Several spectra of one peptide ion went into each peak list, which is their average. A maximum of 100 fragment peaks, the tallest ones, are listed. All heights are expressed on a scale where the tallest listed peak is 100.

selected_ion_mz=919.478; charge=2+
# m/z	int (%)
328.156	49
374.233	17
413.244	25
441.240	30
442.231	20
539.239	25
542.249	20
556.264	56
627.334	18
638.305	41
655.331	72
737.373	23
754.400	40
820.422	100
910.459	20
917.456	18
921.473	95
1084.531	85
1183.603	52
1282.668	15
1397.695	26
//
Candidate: VNNIDVVYTPWYNLK (secure)
Cleavages seen: 8 of 14 | Stretches of unproven order: V1-N3, P10-Y12, N13-K15
Fragment annotation:
- 328.156: b3
- 374.233: y3
- 413.244: a4
- 441.240: b4
- 539.239: b5-NH3
- 556.264: b5
- 627.334: a6
- 638.305: b6-NH3
- 655.331: b6
- 737.373: b7-NH3
- 754.400: b7
- 820.422: y6
- 910.459: parent-H2O++
- 917.456: b8
- 921.473: y7
- 1084.531: y8
- 1183.603: y9
- 1282.668: y10
- 1397.695: y11

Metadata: Organism: Zea mays. Frag. method: CID.